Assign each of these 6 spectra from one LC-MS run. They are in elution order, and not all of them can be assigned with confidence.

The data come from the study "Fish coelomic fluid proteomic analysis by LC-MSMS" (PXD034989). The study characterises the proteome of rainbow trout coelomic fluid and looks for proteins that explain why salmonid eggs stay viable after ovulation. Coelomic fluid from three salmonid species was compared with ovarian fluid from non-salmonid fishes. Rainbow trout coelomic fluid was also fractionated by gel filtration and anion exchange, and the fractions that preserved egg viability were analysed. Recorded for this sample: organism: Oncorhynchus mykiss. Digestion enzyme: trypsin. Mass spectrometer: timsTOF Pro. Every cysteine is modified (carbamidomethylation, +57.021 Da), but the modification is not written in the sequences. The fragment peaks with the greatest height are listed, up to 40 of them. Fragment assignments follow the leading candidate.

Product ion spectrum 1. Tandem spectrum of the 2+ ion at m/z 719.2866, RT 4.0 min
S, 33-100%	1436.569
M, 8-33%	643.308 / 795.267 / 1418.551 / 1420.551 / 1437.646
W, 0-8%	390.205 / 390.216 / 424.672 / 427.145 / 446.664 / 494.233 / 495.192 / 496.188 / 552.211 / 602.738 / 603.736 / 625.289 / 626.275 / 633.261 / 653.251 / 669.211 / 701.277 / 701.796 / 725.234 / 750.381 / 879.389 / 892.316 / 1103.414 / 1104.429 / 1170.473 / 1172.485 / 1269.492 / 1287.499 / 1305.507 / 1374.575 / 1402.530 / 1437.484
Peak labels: 446.664: b7^2+, 495.192: b8^2+, 552.211: b9^2+, 602.738: b10^2+, 625.289: y6-H2O, 626.275: y6-NH3, 643.308: y6, 653.251: b11^2+, 795.267: b6, 892.316: b7, 1103.414: b9, 1287.499: b11-H2O, 1305.507: b11
Possible identities:
#1 CHHCEAPPNTTN	0.99
Mods: only the fixed ones; Molecular formula: C56H84N20O21S2; Backbone bonds with an ion: 6 of 11; Residues the ladder does not order: C1-A6

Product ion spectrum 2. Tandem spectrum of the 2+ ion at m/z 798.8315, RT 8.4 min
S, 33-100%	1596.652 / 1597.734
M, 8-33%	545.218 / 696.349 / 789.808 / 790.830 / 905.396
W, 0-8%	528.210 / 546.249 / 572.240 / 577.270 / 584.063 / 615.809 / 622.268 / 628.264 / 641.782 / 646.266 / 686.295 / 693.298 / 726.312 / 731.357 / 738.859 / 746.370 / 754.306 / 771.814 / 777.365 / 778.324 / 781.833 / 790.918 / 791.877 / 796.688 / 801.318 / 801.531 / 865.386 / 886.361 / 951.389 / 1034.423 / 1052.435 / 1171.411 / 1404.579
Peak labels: 545.218: b5, 622.268: y6, 646.266: b6, 693.298: y7, 754.306: y14-H2O^2+, 951.389: y9, 1034.423: y10-H2O, 1052.435: y10, 1596.652: prec
Possible identities:
#1 AEDTQTEEAADSDSK	0.90
Mods: none; Molecular formula: C61H97N17O33; Backbone bonds with an ion: 4 of 14; Residues the ladder does not order: A1-Q5, A10-K15

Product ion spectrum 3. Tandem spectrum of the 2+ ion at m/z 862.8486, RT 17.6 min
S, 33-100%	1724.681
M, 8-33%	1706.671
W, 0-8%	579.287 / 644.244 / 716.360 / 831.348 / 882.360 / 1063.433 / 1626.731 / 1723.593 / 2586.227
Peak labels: 579.287: y5, 716.360: y6, 1724.681: prec
Possible identities:
#1 EM[+15.9949]SCPSDWHPYGSR	0.60

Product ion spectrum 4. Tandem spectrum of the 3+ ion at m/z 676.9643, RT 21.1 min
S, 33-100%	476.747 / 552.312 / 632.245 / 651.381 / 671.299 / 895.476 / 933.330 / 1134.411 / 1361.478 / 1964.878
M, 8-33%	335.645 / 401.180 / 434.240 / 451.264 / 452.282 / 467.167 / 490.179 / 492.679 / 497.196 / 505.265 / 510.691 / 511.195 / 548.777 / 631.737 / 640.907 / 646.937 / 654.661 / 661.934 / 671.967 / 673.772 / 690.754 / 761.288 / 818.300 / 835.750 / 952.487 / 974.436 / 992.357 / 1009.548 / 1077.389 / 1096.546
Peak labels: 401.180: b3, 434.240: y3-NH3, 451.264: y3, 467.167: b8^2+, 476.747: y8^2+, 505.265: y9^2+, 510.691: b9^2+, 511.195: b9^2+ iso1, 548.777: y10^2+, 552.312: y4, 632.245: b5, 651.381: y5, 671.299: prec-NH3^3+, 761.288: b6, 818.300: b7, 895.476: y7, 933.330: b8, 952.487: y8, 1077.389: b10, 1096.546: y10, 1134.411: b11, 1361.478: b13-NH3
Possible identities:
#1 REDACEGDSGGPM[+15.9949]VTLYR	0.99
Mods: oxidation on M13; Molecular formula: C81H129N25O32S2; Backbone bonds with an ion: 11 of 17; Residues the ladder does not order: R1-D3, A4-C5, P12-M13, L16-R18

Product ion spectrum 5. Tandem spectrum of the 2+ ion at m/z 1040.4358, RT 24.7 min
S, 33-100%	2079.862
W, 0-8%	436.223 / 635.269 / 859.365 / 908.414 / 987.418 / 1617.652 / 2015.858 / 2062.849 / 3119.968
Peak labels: 436.223: y4, 635.269: b6, 908.414: y8, 1617.652: y15, 2079.862: prec
Possible identities:
#1 FSEVGDGDM[+15.9949]AFNTQEAM[+15.9949]AK	0.60

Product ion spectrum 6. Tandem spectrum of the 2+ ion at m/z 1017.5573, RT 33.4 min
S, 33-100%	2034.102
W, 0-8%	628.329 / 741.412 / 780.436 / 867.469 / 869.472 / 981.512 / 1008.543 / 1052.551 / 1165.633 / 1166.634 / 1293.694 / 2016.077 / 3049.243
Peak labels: 628.329: b6, 741.412: b7, 780.436: y8, 867.469: y9, 869.472: b8, 981.512: y10, 1008.543: prec-H2O^2+, 1052.551: y11, 1165.633: y12, 1166.634: y12 iso1, 1293.694: y13, 2034.102: prec
Possible identities:
#1 SIIDQALQLANSPSAHALGK	0.90
Mods: none; Molecular formula: C88H148N26O29; Backbone bonds with an ion: 7 of 19; Residues the ladder does not order: S1-A6, P13-K20